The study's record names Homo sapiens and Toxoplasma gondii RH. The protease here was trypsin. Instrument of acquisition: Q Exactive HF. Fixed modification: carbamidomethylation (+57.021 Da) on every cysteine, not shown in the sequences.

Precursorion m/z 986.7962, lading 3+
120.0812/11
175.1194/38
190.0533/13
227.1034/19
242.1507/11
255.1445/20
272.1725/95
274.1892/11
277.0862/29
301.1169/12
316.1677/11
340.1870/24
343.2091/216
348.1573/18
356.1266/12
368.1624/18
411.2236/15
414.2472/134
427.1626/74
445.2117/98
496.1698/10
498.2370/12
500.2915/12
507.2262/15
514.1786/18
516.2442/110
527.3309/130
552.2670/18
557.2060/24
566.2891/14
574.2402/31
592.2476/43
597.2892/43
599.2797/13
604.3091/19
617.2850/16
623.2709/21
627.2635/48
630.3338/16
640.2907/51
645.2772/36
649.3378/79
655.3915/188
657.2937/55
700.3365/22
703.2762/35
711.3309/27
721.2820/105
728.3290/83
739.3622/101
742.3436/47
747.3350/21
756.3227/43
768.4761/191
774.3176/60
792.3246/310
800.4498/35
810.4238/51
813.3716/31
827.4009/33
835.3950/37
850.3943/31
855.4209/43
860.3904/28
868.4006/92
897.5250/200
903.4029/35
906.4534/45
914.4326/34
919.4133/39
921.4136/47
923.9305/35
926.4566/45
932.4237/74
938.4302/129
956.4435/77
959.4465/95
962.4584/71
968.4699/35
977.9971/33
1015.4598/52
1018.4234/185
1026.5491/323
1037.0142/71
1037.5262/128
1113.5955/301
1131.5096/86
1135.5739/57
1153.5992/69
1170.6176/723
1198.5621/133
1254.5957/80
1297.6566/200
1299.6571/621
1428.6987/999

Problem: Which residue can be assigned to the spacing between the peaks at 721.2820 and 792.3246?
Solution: Taking the difference yields 71.0426, in agreement with alanine (A), residue mass 71.0371.

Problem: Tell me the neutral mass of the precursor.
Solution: Taking the proton mass 1.00728 off the m/z and then multiplying by 3 gives 2957.367 Da.

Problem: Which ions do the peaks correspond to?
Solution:
mz,ion
120.08,immonium F
175.12,y1
227.10,PE internal
242.15,LQ internal
255.14,y2-NH3
272.17,y2
277.09,b2
301.12,ADN internal
316.17,PAF internal
340.19,PEI internal
343.21,y3
348.16,AFE internal
356.13,b3-H2O
411.22,APEI internal
414.25,y4
427.16,b4-H2O
445.21,PAFE internal
516.24,PAFEA internal
527.33,y5
574.24,b5-H2O
592.25,b5
655.39,y6
657.29,b6-CH4SO
703.28,b6-H2O
721.28,b6
728.33,b7-CH4SO
768.48,y7
774.32,b7-H2O
792.32,b7
897.53,y8
914.43,y17++
1018.42,b9
1113.60,y10
1131.51,b10
1153.60,y11-NH3
1170.62,y11
1299.66,y12
1428.70,y13

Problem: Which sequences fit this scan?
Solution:
* EM[+15.9949]PAFEAPEIADNVEEGSEELQIAAPR (prob. 0.99)